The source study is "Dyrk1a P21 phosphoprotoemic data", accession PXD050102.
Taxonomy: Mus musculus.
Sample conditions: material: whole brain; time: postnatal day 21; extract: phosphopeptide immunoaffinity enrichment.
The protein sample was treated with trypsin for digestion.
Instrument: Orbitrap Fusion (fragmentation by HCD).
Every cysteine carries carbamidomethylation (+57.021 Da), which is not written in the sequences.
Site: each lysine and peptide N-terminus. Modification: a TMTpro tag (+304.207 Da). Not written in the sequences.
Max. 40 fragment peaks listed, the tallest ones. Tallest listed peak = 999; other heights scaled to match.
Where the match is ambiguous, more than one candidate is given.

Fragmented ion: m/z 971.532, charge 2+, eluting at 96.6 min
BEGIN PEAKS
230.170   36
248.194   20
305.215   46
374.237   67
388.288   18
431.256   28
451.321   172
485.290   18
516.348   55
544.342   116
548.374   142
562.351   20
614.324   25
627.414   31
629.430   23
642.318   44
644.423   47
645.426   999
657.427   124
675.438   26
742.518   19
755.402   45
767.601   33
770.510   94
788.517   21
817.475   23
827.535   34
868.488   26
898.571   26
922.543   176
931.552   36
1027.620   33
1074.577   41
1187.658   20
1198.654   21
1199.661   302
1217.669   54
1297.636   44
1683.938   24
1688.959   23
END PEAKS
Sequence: S(+79.97)GIIIGAEGDPPK
Conf.: confident
PTMs: phosphorylation on S1; Monoisotopic mass: 1941.0469 Da; Matched intensity: 82%; Cleavages seen: 7 of 12; Neutral mass: 1941.049 Da; Order not shown by the fragments: S1-I3, G6-E8, G9-D10
Peak annotations:
305.215: cleaved tag
431.256: b2-98
451.321: y1
544.342: b3-98
548.374: y2
614.324: a3
627.414: y3-18
642.318: b3
645.426: y3
657.427: b4-98
755.402: b4
770.510: b5-98
817.475: y5
827.535: b6-98
868.488: b5
898.571: b7-98
922.543: prec-98^2
1027.620: b8-98
1074.577: y8
1187.658: y9
1199.661: b10-98
1297.636: b10